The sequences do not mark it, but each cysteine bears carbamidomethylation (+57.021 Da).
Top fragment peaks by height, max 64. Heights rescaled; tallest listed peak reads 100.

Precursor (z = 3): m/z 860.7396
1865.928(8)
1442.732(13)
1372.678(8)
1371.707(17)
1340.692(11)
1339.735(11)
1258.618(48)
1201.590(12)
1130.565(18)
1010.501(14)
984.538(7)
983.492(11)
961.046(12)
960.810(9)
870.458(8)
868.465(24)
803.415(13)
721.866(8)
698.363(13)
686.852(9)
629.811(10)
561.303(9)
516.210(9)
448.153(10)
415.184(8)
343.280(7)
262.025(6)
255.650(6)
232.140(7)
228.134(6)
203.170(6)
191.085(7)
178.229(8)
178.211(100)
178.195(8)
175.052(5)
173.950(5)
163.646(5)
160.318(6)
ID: MSDNLADEVYALGAFDGLHTVEGR
Match confidence: 99%
Alternative assignments: none
Modifications: none | Theoretical neutral mass: 2579.1962 Da | Error: +0.3 ppm | Cleavages seen: 13 of 23 | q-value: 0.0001 | Observed mass: 2579.197 Da
Assignments: 232.140 y2, 561.303 y5, 698.363 y6, 868.465 y8, 983.492 y9, 1130.565 y10, 1201.590 y11, 1258.618 y12, 629.811 y12^2, 1371.707 y13, 1442.732 y14, 721.866 y14^2, 803.415 y15^2, 1010.501 y19^2, 448.153 b4, 191.085 a2, 228.134 internal NL, 415.184 internal ADEV

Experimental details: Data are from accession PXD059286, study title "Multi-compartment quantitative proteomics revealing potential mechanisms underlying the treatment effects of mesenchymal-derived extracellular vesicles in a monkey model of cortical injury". Material from Macaca mulatta was analysed. Digested with trypsin. The peptide ions were fragmented by HCD; the mass spectrometer was Orbitrap Fusion Lumos.